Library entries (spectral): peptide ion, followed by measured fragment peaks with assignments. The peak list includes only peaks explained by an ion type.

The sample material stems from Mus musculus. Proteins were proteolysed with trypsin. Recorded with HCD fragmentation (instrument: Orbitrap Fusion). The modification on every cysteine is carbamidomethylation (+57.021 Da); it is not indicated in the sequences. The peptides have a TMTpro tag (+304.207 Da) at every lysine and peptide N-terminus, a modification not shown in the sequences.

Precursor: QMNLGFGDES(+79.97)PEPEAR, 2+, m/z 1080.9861
158.092  3 = y_1-NH3+
175.119  11 = y_1+
246.156  19 = y_2+
305.215  12 = intact tag
433.273  21 = b_1+
455.225  7 = y_4-NH3+
472.253  39 = y_4+
564.314  6 = b_2+
678.358  16 = b_3+
680.341  5 = y_6-H2O+
698.347  45 = y_6+
767.371  9 = y_7-H3PO4+
791.443  12 = b_4+
848.466  10 = b_5+
896.410  27 = y_8-H3PO4+
1032.000  100 = precursor-H3PO4++
1052.558  4 = b_7+
1068.468  5 = y_10-H3PO4+
1167.579  14 = b_8+
1215.534  4 = y_11-H3PO4+
1272.551  8 = y_12-H3PO4+
1296.632  4 = b_9+
1365.645  9 = b_10-H3PO4+
1385.634  4 = y_13-H3PO4+
1499.681  4 = y_14-H3PO4+
1630.737  6 = y_15-H3PO4+
Est. probability: 99%

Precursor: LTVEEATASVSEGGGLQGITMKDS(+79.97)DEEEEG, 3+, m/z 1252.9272
186.087  8 = int. QG
187.072  11 = y_2-H2O+
241.082  23 = int. EE-H2O
259.093  15 = int. EE
285.156  9 = int. GGGL
299.172  17 = int. GLQ
305.215  18 = intact tag
316.115  9 = y_3-H2O+
390.304  9 = a_1+
418.299  33 = b_1+
491.353  14 = a_2+
519.347  30 = b_2+
548.335  9 = int. KD
618.415  58 = b_3+
747.458  84 = b_4+
780.429  8 = int. TMKD
876.502  68 = b_5+
947.537  100 = b_6+
1030.573  22 = b_7-H2O+
1048.585  57 = b_7+
1101.615  38 = b_8-H2O+
1119.627  41 = b_8+
1188.645  52 = b_9-H2O+
1206.654  37 = b_9+
1287.713  56 = b_10-H2O+
1305.722  11 = b_10+
1306.726  12 = b_10+ isotope
1454.631  11 = y_10-H3PO4+
1455.635  15 = y_10-H3PO4+ isotope
1503.784  9 = b_12-H2O+
1552.600  8 = y_10+
1555.674  29 = y_11-H3PO4+
1578.825  10 = b_13+
1653.656  17 = y_11+
1692.849  11 = b_15+
1725.776  22 = y_13-H3PO4+
Est. probability: 98%

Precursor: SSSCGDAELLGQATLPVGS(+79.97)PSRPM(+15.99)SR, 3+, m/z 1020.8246
112.087  14 = R-NH3 immonium
175.119  25 = y_1+
299.171  12 = int. LGQ
305.214  14 = intact tag
331.674  10 = y_5++
391.717  63 = y_7-CH4SO++
423.716  100 = y_7++
442.241  67 = y_4-CH4SO+
479.277  10 = b_2+
486.738  11 = y_9-H3PO4++
506.240  64 = y_4+
566.312  13 = b_3+
584.799  29 = y_11-H3PO4++
601.788  10 = y_11-CH4SO++
633.785  12 = y_11++
726.343  14 = b_4+
782.425  11 = y_7-CH4SO+
783.364  11 = b_5+
846.428  10 = y_7+
898.389  76 = b_6+
969.428  29 = b_7+
988.162  97 = precursor-H3PO4+++
1015.149  14 = precursor-NH3+++
1033.048  9 = y_20-H3PO4++
1098.470  80 = b_8+
1168.592  24 = y_11-H3PO4+
1202.571  13 = y_11-CH4SO+
1211.557  54 = b_9+
1229.116  11 = b_22-H3PO4++
1229.625  27 = b_22-H3PO4++ isotope
1266.568  14 = y_11+
1324.640  38 = b_10+
1381.659  18 = b_11+
1509.721  11 = b_12+
1681.801  10 = b_14+
1777.871  11 = b_15-NH3+
1794.883  11 = b_15+
Est. probability: 99%